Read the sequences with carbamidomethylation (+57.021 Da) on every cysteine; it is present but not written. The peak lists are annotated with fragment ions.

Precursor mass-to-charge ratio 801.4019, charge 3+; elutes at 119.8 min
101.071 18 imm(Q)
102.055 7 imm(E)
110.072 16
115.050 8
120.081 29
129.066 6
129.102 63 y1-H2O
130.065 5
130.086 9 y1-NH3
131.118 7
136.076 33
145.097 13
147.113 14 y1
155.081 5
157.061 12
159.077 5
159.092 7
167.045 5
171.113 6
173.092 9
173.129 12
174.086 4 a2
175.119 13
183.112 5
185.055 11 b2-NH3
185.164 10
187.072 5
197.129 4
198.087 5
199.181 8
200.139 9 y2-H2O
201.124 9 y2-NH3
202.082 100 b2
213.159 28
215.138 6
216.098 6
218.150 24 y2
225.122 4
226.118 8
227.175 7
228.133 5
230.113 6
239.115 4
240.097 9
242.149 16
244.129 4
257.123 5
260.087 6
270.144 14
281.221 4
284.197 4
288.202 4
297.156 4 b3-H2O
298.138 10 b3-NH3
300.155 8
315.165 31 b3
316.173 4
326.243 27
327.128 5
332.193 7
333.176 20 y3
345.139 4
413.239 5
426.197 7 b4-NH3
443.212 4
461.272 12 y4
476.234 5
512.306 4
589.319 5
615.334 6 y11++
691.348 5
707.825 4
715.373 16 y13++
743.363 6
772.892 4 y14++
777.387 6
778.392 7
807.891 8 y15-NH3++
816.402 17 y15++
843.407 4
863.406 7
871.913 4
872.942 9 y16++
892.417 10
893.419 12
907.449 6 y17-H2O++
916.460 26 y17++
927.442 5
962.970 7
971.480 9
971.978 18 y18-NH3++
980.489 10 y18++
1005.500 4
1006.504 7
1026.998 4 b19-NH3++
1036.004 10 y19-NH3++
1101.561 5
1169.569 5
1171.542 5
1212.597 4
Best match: SNLQQSISDAEQRGENALKDAK
Estimated confidence: secure
Alternative assignments: none found
Molecular formula: C97H164N32O39
Theoretical neutral mass: 2401.1833 Da
Mass error: +0.2 ppm
Explained intensity: 46%
Bond coverage: 13 of 21
Protein: Keratin, type II cytoskeletal 1 (KRT1, P04264)
Residues: 420-441
Residues whose order the peaks leave open: S1-N2, A10-E11, Q12-L18

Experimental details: The analysed material came from Homo sapiens. The sample: material: peripheral blood mononuclear cells; treatment: inflammatory stimulation plus dexamethasone; extract: cytoplasmic proteins. The technique used to fragment the peptides was HCD.